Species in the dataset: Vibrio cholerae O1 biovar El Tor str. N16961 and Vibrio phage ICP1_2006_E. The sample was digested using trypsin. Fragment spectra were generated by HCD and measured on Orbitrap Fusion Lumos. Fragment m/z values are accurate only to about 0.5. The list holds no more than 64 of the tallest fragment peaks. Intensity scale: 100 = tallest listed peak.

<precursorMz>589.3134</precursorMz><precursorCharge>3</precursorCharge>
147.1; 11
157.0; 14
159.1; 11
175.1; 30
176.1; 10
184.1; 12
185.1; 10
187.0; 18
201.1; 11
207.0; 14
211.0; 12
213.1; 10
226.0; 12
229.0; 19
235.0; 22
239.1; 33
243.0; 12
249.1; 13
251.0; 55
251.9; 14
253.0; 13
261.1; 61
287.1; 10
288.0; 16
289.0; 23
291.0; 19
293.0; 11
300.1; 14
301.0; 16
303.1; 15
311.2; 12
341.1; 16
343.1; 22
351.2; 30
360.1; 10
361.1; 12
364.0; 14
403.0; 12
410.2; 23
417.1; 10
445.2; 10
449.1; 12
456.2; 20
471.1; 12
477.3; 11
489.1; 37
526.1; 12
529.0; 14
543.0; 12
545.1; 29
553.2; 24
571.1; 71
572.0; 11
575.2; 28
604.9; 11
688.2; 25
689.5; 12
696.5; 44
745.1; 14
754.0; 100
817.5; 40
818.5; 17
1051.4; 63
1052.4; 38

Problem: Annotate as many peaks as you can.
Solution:
* 175.1 = y1+ +R
* 303.1 = y2+ +Q
* 360.1 = y3+ +G
* 575.2 = y5+ +SQ
* 688.2 = y6+ +L
* 817.5 = y7+ +E
* 1051.4 = y9+ +PH
* 526.1 = y9++
* 351.2 = y9+++
* 696.5 = y12++ +ALR
* 754.0 = y13++ +D
* 157.0 = y1-H2O+
* 343.1 = y3-NH3+
* 471.1 = y4-NH3+
* 243.0 = b2-NH3+
* 818.5 = y7+ M+1
* 1052.4 = y9+ M+1

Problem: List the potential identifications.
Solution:
* MKDALRPHELSQGQR (confidence 99%)

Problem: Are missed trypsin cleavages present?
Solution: 1, namely after K2.

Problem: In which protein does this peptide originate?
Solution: Uncharacterized protein ORF127 (ORF127, F1D1F0, Vibrio phage), residues 46 to 60.

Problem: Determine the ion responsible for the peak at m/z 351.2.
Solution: The ion observed at m/z 351.2 is y9+++. It represents the last 9 residues (PHELSQGQR), charge 3+.